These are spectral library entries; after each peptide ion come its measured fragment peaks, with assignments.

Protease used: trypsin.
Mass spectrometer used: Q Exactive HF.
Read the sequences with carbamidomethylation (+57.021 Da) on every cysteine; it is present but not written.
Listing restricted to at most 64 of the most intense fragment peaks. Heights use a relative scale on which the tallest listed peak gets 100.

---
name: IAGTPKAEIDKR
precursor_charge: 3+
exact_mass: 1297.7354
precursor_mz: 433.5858
mz: [157.134, 175.119, 185.128, 226.155, 303.213, 478.780, 548.808, 557.815, 584.328, 593.333, 654.346, 660.368, 731.402, 743.372, 859.499, 883.455, 956.550]
abundance: [32, 23, 16, 17, 100, 52, 38, 15, 20, 58, 9, 3, 26, 5, 5, 10, 6]
ion: ["a2", "y1", "b2", "int PK", "y2", "y8++", "y10-H2O++", "y10++", "y11-H2O++", "y11++", "int PKAEID", "y5", "y6", null, "y7", null, "y8"]
Posterior probability: 0.99